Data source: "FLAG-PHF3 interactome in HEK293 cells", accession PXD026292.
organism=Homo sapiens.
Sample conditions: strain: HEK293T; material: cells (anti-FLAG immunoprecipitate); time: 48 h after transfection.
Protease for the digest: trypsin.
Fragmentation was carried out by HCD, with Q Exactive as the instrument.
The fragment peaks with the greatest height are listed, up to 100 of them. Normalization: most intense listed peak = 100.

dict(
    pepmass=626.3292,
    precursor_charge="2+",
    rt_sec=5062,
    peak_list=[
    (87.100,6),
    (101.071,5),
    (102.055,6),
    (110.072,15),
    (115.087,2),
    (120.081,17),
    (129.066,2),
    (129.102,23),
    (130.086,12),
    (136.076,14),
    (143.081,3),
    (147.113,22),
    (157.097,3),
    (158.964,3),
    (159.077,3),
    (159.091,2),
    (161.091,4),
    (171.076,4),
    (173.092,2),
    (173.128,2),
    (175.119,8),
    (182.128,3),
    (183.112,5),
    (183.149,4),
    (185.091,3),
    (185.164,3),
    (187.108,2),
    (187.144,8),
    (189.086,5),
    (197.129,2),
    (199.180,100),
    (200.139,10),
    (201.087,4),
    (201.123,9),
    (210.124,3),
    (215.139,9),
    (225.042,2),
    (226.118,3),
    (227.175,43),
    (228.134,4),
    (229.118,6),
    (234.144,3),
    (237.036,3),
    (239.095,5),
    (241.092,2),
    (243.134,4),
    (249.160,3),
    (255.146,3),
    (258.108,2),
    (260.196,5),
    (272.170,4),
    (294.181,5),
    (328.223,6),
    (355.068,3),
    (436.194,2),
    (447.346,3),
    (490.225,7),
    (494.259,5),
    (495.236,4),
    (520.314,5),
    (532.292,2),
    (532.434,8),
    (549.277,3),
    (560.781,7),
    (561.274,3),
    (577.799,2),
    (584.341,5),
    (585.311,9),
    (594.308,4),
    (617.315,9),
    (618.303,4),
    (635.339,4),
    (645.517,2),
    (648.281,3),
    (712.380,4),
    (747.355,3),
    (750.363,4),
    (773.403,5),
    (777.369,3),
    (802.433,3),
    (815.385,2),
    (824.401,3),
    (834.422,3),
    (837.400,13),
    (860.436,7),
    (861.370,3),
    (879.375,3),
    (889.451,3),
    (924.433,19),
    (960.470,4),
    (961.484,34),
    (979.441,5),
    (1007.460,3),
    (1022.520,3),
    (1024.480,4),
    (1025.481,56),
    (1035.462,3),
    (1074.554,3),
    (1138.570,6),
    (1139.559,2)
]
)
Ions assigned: y1 at 147.113, y2 at 260.196, y4 at 520.314, y5 at 635.339, y6 at 750.363, y7 at 837.400, y8 at 924.433, y9 at 1025.481, y10 at 1138.570, b2 at 227.175, b3 at 328.223, b6 at 617.315, b8 at 879.375, y1-H2O at 129.102, y1-NH3 at 130.086, y7-CH4SO at 773.403, y8-CH4SO at 860.436, y9-CH4SO at 961.484, y10-H2O++ at 560.781, y10-NH3++ at 561.274, b8-H2O at 861.370, a2 at 199.180, int. TS-CO at 161.091, int. TS-H2O at 171.076, int. LT-CO at 187.144, int. TS at 189.086, int. LT-H2O at 197.129, int. LT at 215.139
Putative peptide: ILTSSDDM[Oxidation]LIK [0.99]
Modified residues: oxidation on M8
Elemental formula: C53H94N12O20S
Calculated mass: 1250.6428 Da
Mass error: +0.8 ppm
Backbone bonds with an ion: 10 of 10
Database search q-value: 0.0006
Taxon: Homo sapiens
Neutral mass: 1250.644 Da
Cleavage: one end was not made by the enzyme
Order not fixed by the main ion series: none